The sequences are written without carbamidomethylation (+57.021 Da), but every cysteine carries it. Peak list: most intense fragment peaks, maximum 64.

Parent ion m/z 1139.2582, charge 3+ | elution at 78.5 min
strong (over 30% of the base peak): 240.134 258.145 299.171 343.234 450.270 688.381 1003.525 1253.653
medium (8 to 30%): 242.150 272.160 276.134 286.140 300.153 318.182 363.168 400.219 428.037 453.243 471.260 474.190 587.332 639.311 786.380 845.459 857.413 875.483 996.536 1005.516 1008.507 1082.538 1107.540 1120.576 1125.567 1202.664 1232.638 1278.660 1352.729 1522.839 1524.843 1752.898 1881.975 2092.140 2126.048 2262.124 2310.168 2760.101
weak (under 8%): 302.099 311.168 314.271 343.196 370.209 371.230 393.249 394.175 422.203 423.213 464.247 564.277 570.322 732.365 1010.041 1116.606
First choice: VTGLQAYGAFVALDEETQGLVHISEVTHGFVK (prob. 0.90)
Formula: C155H239N39O48
Mass error: +2.0 ppm
Matched intensity: 61%
Neutral mass: 3414.753 Da
Residues the ladder does not order: V1-G3, Q5-A6, Y7-F10, V11-D14, E15-Q18, G19-L20, S24-V26, F30-K32
What each peak is: 240.134: b3-H2O | 242.150: int LQ | 258.145: b3 | 272.160: int TGL | 276.134: int GAF | 299.171: int GLQ | 300.153: int ALD | 318.182: int AFV | 343.234: a4 | 363.168: int QAY | 370.209: int GLQA | 371.230: b4 | 393.249: y3 | 400.219: int TGLQ | 450.270: y4 | 570.322: b6 | 587.332: y5 | 688.381: y6 | 1003.525: y9 | 1005.516: y18++ | 1008.507: b10 | 1116.606: y10 | 1253.653: y11 | 1352.729: y12 | 1522.839: y14

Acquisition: The sample: organism: Bacillus sp. Digest: trypsin.